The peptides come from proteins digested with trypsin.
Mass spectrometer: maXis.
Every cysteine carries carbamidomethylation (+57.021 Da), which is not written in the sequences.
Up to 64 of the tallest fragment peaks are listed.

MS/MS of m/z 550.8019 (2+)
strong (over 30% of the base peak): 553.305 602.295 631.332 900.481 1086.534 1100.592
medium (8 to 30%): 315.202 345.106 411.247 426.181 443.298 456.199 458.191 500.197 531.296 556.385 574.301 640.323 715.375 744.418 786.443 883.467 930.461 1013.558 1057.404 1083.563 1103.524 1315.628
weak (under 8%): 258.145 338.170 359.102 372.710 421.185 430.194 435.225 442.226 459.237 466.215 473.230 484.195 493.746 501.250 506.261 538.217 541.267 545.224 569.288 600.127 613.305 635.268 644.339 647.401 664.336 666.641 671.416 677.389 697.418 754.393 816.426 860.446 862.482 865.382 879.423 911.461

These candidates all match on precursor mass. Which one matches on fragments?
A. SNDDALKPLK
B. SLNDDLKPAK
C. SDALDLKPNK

B - SLNDDLKPAK.

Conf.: very high
Ion assignments: 900.481 = y8, 1100.592 = parent, 315.202 = y3, 786.443 = y7, 883.467 = b8, 556.385 = y5, 458.191 = int. LNDD, 443.298 = y4, 345.106 = int. NDD, 1013.558 = y9, 430.194 = b4, 545.224 = b5, 442.226 = b8²⁺, 671.416 = y6